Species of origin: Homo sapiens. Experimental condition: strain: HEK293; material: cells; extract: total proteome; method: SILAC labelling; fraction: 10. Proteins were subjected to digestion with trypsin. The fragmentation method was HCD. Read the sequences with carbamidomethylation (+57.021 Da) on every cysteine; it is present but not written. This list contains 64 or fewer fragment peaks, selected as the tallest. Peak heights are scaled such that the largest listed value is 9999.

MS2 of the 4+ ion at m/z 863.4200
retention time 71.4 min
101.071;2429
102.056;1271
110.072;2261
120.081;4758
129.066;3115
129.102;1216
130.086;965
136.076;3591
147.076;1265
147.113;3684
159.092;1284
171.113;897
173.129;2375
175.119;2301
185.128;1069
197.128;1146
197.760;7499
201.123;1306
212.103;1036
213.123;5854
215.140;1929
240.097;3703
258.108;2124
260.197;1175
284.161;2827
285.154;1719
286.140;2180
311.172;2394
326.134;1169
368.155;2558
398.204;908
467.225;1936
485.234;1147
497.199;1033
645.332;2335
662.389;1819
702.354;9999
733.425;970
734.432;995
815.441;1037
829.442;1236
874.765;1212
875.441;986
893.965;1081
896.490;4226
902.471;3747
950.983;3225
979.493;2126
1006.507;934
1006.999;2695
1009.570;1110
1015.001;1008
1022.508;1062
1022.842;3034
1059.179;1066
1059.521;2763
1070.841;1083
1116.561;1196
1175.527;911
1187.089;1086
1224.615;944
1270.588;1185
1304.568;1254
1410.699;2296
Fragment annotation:
- b2-H2O, 240.10
- y1, 147.11
- y16++, 950.98
- b3-H2O, 368.16
- Imm-Q, 101.07
- Imm-H, 110.07
- b2, 258.11
- a1, 102.06
- b11-H2O, 1304.57
- y14++, 829.44
- y1-H2O, 129.10
- y22+++, 874.77
- y2, 260.20
- QNEI internal, 485.23
- y15++, 893.97
- b4-H2O, 497.20
- y1-NH3, 130.09
- y17-NH3++, 1006.51
- b10-H2O, 1175.53
Leading candidate: EQQEAIEHIDEVQNEIDRLNEQASEEILK selected as M+1
Match confidence: likely
Competing matches: EQQEAIEHIDEVQ[Deamidated]NEIDRLNEQASEEILK (long shot)
Deamidation and a 13C precursor both add about 1 Da.
Taxon: Homo sapiens
Precursor neutral mass: 3449.651 Da (M+1 peak)